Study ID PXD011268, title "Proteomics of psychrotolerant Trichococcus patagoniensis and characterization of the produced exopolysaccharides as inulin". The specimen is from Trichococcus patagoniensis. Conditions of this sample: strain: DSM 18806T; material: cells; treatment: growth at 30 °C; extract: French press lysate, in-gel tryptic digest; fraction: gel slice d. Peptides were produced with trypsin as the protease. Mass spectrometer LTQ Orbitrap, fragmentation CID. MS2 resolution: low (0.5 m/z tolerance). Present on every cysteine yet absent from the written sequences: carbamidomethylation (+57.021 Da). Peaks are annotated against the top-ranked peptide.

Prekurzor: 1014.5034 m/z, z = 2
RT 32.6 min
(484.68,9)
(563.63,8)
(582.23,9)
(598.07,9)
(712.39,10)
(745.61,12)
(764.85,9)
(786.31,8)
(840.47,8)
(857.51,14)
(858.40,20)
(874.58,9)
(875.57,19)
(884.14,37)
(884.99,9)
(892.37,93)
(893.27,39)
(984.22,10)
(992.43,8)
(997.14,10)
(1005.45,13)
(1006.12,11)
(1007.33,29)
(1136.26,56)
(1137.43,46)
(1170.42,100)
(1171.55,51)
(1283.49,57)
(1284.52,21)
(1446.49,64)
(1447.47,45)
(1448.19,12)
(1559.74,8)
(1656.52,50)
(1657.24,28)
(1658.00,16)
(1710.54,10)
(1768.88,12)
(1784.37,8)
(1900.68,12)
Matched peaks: y(8) at 892.37; y(9) +D at 1007.33; y(10) +Y at 1170.42; y(11) +L at 1283.49; y(12) +Y at 1446.49; y(13) +I at 1559.74; y(14) +P at 1656.52; b(5) at 582.23; b(7) +YL at 858.40; b(9) +YD at 1136.26; b(7)-H2O at 840.47; p-H2O^2 at 1005.45; y(8) M+1 at 893.27; b(9) M+1 at 1137.43; y(10) M+1 at 1171.55; y(11) M+1 at 1284.52; y(12) M+1 at 1447.47
Candidates:
  KDQPIYLYDQNSMLSGR [firm]
Elemental formula: C88H138N24O29S; Calculated mass: 2026.9782 Da; Precursor error: +6.9 ppm; Matched intensity: 71%; Backbone bonds with an ion: 7 of 16; Source protein: Rhodanese-related sulfurtransferase (C8U37_10719, A0A2T5ILE6); Protein's organism: Trichococcus patagoniensis; Neutral mass: 2026.992 Da; Residues the ladder does not order: K1-Q3, Q10-R17